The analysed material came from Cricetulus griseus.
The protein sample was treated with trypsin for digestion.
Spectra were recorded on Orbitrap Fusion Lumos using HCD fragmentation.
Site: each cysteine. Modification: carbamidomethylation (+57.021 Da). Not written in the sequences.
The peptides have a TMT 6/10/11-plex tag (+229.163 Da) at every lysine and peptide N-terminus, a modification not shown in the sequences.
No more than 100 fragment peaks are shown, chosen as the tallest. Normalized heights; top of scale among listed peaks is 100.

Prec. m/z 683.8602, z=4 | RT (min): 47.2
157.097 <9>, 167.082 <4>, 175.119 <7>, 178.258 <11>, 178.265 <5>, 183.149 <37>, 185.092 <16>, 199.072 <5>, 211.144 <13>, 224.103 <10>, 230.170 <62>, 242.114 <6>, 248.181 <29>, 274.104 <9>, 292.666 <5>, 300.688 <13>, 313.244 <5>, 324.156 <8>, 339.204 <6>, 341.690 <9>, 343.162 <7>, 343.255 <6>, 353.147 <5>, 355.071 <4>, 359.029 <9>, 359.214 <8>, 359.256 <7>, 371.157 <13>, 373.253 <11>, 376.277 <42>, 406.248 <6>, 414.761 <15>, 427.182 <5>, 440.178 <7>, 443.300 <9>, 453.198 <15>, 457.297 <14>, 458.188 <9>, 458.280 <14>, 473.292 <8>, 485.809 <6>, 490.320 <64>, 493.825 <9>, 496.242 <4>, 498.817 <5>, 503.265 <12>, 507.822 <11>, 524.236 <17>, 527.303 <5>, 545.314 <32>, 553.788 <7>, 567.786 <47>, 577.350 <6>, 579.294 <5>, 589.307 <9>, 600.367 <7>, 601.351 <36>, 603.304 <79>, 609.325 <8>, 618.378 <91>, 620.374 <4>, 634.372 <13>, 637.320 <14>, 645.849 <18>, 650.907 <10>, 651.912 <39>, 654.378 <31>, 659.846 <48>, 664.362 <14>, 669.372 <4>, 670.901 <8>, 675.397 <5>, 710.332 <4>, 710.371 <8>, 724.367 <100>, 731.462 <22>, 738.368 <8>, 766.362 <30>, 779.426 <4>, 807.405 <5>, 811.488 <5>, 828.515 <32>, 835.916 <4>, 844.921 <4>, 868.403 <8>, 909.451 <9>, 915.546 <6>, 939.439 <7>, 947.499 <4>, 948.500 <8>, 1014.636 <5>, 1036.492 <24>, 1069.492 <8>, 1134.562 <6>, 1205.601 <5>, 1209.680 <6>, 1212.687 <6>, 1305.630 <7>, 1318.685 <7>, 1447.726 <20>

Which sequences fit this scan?
1. EVSHPPEEALEPSGESPIQNK (prob. 0.99)

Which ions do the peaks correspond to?
b11²⁺ 724.367, y3 618.378, b9²⁺ 603.304, y2 490.320, whole tag 230.170, b10²⁺ 659.846, b8²⁺ 567.786, y1 376.277, int. PI-CO 183.149, y3-NH3 601.351, b3 545.314, y5 828.515, y4 731.462, b11 1447.726, int. PPEEA 524.236, int. PS 185.092, y5²⁺ 414.761, int. PPEE 453.198, int. PPEEAL 637.320, b4-H2O 664.362, b2 458.280, int. PI 211.144, int. EPSG 371.157, b7²⁺ 503.265, int. PSG-H2O 224.103, int. PS-CO 157.097, b4²⁺ 341.690, int. PSGES 458.188, int. SGE 274.104, int. PPE 324.156, y2-NH3 473.292, b1 359.214, b10 1318.685, y3-H2O 600.367, y6 915.546, y5-NH3²⁺ 406.248, int. PSG 242.114, b8 1134.562, int. PIQ 339.204, int. PEEA 427.182, y5-NH3 811.488, b3-H2O 527.303, b9 1205.601, b13-H2O²⁺ 807.405, int. PS-H2O 167.082, b14-H2O²⁺ 835.916, b14²⁺ 844.921, b5 779.426

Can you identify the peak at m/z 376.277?
The peak at m/z 376.277 is y1: the last residue (K), charge 1+.